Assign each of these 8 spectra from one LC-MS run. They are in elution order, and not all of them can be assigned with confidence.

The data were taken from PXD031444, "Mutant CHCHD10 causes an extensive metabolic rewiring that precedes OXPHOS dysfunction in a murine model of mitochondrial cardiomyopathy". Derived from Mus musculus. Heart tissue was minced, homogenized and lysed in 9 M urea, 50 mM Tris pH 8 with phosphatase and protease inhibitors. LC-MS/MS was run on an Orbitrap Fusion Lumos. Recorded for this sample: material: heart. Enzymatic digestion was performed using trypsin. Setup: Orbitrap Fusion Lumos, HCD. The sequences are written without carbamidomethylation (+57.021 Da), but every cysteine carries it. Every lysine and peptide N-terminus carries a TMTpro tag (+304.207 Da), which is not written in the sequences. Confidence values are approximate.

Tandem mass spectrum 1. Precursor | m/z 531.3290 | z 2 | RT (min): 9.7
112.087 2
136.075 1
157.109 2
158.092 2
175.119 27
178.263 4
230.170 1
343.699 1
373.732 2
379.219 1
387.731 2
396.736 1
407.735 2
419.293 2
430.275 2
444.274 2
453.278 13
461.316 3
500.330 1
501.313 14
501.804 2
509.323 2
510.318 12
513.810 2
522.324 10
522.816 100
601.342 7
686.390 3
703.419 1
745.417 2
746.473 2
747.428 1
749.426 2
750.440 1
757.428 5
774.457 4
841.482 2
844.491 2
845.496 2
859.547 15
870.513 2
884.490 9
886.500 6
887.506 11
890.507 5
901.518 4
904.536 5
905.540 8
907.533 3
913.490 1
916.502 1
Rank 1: RGGQALR
Certainty: 0.30
Ion assignments: 522.816 [precursor-NH3 2+] | 175.119 [y(1)] | 501.313 [b(2)-NH3] | 522.324 [precursor-H2O 2+] | 601.342 [y(6)] | 757.428 [b(5)-NH3] | 774.457 [b(5)] | 461.316 [b(1)] | 686.390 [b(4)-NH3] | 444.274 [b(6) 2+] | 870.513 [b(6)-NH3] | 158.092 [y(1)-NH3] | 112.087 [R-NH3 immonium] | 157.109 [y(1)-H2O] | 387.731 [b(5) 2+] | 343.699 [b(4)-NH3 2+] | 703.419 [b(4)] | 379.219 [b(5)-NH3 2+] | 500.330 [b(2)-H2O]

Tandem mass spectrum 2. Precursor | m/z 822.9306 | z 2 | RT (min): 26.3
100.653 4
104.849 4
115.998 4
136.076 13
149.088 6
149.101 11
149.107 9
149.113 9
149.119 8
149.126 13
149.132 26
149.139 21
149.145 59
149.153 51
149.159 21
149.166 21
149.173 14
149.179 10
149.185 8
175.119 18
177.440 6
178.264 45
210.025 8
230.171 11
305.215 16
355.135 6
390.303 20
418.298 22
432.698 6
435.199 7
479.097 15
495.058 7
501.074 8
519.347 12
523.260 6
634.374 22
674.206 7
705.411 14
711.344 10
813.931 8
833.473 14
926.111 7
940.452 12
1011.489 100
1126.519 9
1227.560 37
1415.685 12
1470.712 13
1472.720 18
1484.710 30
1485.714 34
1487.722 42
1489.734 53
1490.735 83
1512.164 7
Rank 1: LTGMRFEAMER
Certainty: 0.40
Ion assignments: 1227.560 [y(10)] | 418.298 [b(1)] | 390.303 [a(1)] | 175.119 [y(1)] | 305.215 [whole tag] | 519.347 [b(2)] | 1126.519 [y(9)] | 813.931 [precursor-H2O 2+] | 435.199 [y(3)]

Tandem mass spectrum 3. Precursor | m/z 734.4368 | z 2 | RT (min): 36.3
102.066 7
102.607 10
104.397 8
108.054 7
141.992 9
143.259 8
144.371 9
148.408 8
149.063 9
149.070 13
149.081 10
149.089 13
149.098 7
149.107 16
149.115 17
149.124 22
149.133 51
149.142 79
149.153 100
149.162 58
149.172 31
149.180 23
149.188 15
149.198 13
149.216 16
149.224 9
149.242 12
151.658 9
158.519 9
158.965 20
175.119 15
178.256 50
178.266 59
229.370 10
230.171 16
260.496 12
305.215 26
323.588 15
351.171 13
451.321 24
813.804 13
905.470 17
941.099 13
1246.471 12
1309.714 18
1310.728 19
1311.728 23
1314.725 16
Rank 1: not identified

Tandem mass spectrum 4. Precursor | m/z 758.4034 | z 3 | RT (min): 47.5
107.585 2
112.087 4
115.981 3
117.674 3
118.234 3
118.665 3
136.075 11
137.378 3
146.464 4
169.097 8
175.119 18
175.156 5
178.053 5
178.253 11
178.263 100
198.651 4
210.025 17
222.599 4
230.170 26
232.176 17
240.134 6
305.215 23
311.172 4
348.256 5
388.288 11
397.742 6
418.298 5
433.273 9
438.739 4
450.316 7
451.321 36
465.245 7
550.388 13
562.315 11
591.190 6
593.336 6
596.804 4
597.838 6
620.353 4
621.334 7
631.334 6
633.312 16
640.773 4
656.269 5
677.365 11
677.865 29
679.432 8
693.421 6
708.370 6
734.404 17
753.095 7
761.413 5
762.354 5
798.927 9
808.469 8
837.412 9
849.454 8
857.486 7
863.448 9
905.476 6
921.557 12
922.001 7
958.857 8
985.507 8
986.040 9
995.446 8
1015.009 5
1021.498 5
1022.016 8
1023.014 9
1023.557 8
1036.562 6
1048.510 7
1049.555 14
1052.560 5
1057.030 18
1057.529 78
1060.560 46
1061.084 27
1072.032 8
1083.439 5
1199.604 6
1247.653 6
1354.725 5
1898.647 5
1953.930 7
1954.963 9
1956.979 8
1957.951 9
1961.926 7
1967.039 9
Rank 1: CGVSELEKEGLQCR
Certainty: 0.90
Modifications: only the fixed ones; Intensity explained: 12%; Bond coverage: 9 of 13; Organism: Mus musculus
Ion assignments: 305.215 [whole tag] | 175.119 [y(1)] | 633.312 [y(5)] | 837.412 [b(5)] | 849.454 [b(10) 2+] | 465.245 [b(1)] | 621.334 [b(3)] | 708.370 [b(4)] | 593.336 [a(3)] | 597.838 [y(7) 2+] | 762.354 [y(6)] | 112.087 [R-NH3 immonium]
Probably co-isolated: QEMNKDLEEVK (3+), giving 451.321 [y(1)] | 550.388 [y(2)] | 562.315 [b(2)] | 679.432 [y(3)] | 808.469 [y(4)] | 921.557 [y(5)] | 1354.725 [b(6)]

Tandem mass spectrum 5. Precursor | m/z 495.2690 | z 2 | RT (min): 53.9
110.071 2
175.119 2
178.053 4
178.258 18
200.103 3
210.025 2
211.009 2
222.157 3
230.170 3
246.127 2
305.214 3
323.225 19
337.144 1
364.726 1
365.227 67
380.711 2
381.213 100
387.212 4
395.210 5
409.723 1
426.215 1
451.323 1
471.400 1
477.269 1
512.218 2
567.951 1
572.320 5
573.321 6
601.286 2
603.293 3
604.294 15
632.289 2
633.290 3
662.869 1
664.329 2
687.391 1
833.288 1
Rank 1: not identified

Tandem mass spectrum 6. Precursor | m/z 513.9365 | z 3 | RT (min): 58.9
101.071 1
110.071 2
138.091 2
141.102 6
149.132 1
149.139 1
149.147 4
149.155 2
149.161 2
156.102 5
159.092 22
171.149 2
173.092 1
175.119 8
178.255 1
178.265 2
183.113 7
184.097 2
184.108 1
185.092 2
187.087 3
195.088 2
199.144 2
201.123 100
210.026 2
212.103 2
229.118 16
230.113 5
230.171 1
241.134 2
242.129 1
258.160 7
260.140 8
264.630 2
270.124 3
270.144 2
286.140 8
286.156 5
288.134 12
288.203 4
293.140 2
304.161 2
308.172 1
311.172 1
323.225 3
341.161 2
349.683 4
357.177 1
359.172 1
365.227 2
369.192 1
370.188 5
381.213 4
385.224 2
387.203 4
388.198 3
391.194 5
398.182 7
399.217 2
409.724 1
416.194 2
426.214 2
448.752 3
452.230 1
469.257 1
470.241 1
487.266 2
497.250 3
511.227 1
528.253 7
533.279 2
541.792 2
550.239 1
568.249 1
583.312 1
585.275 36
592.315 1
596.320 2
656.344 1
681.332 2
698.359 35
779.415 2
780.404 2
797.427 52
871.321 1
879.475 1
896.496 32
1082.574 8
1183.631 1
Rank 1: unidentified

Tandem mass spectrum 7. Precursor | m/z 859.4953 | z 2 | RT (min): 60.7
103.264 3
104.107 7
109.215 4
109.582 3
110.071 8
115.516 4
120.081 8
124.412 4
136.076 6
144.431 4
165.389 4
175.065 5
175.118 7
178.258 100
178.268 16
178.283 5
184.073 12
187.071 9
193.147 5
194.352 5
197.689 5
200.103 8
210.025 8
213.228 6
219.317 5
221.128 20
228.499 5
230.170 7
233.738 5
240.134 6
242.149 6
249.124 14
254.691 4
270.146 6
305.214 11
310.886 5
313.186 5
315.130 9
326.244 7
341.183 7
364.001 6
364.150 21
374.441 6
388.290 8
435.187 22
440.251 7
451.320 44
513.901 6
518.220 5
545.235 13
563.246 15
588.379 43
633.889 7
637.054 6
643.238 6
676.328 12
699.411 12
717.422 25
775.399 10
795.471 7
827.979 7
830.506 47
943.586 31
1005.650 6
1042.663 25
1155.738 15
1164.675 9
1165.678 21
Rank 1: unidentified

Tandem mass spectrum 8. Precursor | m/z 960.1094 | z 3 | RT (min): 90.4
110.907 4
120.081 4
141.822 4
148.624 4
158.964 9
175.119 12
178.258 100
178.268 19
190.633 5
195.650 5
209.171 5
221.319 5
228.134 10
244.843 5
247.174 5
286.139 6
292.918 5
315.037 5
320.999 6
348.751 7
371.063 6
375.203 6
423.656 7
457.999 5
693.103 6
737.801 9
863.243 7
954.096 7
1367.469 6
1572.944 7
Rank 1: none found